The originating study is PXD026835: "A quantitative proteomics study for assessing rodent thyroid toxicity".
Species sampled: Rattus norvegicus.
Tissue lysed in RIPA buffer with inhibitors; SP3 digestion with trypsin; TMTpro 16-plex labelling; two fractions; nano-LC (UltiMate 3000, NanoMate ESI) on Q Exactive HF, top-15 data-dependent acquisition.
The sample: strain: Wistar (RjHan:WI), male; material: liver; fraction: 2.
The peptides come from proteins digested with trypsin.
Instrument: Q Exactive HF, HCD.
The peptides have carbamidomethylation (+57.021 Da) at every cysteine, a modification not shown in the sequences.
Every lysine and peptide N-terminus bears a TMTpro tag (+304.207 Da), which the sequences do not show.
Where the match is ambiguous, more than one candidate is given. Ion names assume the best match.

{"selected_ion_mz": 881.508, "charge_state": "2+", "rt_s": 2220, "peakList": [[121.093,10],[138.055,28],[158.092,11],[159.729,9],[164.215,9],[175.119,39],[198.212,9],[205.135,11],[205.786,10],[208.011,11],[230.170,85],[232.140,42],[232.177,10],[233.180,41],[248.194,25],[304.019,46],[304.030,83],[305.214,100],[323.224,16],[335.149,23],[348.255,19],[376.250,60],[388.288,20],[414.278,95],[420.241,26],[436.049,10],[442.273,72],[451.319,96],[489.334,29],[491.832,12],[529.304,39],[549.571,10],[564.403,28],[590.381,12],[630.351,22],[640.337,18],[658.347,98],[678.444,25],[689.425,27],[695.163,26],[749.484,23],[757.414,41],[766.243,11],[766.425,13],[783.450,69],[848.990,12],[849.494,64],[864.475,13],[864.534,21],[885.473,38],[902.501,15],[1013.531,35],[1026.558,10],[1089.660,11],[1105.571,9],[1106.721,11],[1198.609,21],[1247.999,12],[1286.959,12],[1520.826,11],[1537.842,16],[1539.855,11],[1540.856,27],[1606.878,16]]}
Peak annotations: 451.32 y1 | 564.40 y2 | 678.44 y3 | 749.48 y4 | 442.27 b1 | 529.30 b2 | 658.35 b3 | 757.41 b4 | 885.47 b5 | 1013.53 b6 | 1198.61 b8 | 640.34 b3-H2O | 414.28 a1 | 630.35 a3 | 305.21 intact tag
Possible sequences:
#1 HSEVQQANLK (99%)
Mods: only the fixed ones | Theoretical neutral mass: 1761.0030 Da | Protein match: Coatomer subunit beta' (Copb2, O35142) | Residues: 319-328 | Protein's organism: Rattus norvegicus | Residues whose order the peaks leave open: none